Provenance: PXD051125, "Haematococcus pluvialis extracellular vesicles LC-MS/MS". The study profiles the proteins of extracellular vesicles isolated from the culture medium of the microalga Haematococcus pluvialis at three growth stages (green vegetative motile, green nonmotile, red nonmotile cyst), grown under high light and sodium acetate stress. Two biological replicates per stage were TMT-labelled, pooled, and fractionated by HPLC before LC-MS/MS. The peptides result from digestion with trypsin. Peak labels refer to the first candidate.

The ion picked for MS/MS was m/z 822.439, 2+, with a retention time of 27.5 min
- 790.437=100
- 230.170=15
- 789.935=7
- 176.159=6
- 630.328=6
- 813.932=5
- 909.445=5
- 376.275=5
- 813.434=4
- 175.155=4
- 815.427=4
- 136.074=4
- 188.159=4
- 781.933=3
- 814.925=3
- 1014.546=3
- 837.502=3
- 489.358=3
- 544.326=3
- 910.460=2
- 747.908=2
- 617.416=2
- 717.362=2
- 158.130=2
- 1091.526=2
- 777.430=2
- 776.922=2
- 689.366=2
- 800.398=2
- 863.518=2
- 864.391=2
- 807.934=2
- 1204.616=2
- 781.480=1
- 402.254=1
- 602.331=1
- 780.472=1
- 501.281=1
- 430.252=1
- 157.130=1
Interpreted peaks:
ion	m/z
y1	376.275
y2	489.358
y3	617.416
y4	780.472
y6	1014.546
b2	430.252
b3	501.281
b4	630.328
b5	717.362
b6	864.391
y5-CH4SO	863.518
b6-CH4SO	800.398
a2	402.254
a4	602.331
a5	689.366
parent-CH4SO++	790.437
parent-H2O++	813.434
parent-NH3++	813.932
imm(Y)	136.074
intact tag	230.170
Proposed sequence: (tmt)-AEAESM(ox)YQIK(tmt) (firm)
PTMs: a TMT 6/10/11-plex tag on the N-terminus, oxidation on M6 and a TMT 6/10/11-plex tag on K10
Intensity explained: 73%
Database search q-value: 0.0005
Neutral mass: 1642.863 Da
Order not fixed by the main ion series: A1-E2